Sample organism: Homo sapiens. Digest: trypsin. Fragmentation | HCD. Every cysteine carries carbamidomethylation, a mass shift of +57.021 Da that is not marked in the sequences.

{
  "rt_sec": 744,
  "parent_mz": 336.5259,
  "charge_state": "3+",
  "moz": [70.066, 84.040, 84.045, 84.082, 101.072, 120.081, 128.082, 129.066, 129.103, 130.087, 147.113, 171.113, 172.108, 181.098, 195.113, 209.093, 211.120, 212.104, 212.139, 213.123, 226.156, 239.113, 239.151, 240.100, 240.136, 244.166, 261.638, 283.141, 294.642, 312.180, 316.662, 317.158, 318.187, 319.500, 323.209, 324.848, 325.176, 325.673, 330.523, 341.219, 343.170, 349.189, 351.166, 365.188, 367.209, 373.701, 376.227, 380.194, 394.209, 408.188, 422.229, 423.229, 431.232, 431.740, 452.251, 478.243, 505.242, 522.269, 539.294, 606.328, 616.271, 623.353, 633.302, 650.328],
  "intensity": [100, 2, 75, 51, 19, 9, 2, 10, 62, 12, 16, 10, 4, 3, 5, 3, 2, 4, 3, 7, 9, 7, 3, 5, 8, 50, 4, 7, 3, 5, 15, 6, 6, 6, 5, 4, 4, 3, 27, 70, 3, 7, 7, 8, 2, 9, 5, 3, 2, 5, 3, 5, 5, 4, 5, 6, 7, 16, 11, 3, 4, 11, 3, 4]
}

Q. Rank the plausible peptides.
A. QQKPGQPPK (99%)

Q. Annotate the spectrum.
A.
* 70.066 = immonium P
* 84.045 = immonium Q-NH3
* 84.082 = immonium K-NH3
* 101.072 = a1
* 129.103 = y1-H2O
* 130.087 = y1-NH3
* 147.113 = y1
* 171.113 = y3++
* 195.113 = PP internal
* 226.156 = y2-H2O
* 239.113 = b2-H2O
* 240.100 = b2-NH3
* 244.166 = y2
* 261.638 = b5-NH3++
* 283.141 = PGQ internal
* 312.180 = y6++
* 323.209 = y3-H2O
* 325.176 = b6-H2O++
* 330.523 = p-H2O+++
* 341.219 = y3
* 367.209 = b3-H2O
* 373.701 = b7-H2O++
* 376.227 = y7++
* 380.194 = PGQP internal
* 422.229 = b8-H2O++
* 431.232 = b8++
* 431.740 = y8-NH3++
* 452.251 = y4-NH3
* 522.269 = b5-NH3
* 539.294 = b5
* 606.328 = y6-NH3
* 623.353 = y6
* 650.328 = b6-NH3

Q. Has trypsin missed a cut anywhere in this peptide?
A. None.